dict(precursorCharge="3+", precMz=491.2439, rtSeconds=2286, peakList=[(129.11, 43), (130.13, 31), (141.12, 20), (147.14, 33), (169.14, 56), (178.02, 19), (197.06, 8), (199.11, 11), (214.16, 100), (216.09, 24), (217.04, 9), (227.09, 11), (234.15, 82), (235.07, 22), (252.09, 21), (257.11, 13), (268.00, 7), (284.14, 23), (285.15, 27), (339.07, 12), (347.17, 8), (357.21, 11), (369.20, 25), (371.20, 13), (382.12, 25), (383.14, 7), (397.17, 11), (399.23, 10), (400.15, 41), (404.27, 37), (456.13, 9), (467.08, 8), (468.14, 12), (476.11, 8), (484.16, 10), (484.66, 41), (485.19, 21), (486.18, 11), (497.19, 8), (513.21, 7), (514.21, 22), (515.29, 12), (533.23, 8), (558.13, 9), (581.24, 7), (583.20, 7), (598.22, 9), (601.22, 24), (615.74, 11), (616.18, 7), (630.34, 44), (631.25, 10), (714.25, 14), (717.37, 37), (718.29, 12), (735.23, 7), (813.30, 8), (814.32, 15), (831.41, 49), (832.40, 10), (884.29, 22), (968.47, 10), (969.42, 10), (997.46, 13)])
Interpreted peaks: {"y1": 147.14, "y2": 234.15, "y3": 347.17, "y4": 404.27, "y5": 533.23, "y6": 630.34, "y7": 717.37, "y8": 831.41, "y9": 968.47, "y9++": 484.66, "y10++": 558.13, "y11++": 615.74, "b1": 129.11, "b3": 357.21, "y2-H2O": 216.09, "b3-H2O": 339.07, "b6-H2O++": 369.20, "a2": 214.16, "y6 13C": 631.25, "y7 13C": 718.29, "y8 13C": 832.40}
Rank 1: (+57.02)-ALDFHNSPEGISK
Reliability: favoured
Runners-up: ALD(+57.02)FHNSPEGISK [outside chance]
Precursor neutral mass: 1470.710 Da

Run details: The peptides result from digestion with trypsin. Method used for fragmentation: HCD. Fragment masses are of low resolution, good to about 0.5 m/z.